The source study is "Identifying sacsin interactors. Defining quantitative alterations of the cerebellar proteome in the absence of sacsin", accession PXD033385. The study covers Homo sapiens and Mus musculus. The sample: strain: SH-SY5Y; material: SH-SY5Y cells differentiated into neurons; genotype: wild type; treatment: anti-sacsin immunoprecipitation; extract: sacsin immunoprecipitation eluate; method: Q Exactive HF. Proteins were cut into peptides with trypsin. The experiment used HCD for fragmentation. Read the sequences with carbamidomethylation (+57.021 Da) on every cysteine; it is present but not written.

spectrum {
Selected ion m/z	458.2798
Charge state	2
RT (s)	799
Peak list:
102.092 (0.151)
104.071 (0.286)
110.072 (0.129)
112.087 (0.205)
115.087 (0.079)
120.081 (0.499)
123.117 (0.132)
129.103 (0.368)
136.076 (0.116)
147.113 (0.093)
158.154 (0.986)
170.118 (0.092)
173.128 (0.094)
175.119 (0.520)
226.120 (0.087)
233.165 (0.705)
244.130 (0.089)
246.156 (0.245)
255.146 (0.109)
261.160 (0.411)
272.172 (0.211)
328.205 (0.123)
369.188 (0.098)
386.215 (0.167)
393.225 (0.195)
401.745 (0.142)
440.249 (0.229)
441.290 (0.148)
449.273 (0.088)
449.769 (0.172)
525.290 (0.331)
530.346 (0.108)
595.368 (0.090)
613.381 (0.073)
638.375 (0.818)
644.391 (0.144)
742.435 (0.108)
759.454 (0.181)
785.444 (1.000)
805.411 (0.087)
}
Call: IFIRNPR
Assignment confidence: very strong, 99%
Modifications: none
Molecular formula: C42H70N14O9
Monoisotopic mass: 914.5450 Da
Marked peaks: 175.119 y1, 272.172 y2, 386.215 y3, 328.205 y5 2+, 261.160 b2, 530.346 b4, 644.391 b5, 255.146 y2-NH3, 369.188 y3-NH3, 525.290 y4-NH3, 638.375 y5-NH3, 785.444 y6-NH3, 393.225 y6-NH3 2+, 233.165 a2, 449.273 precursor-H2O 2+, 449.769 precursor-NH3 2+, 112.087 Imm-R-NH3, 120.081 Imm-F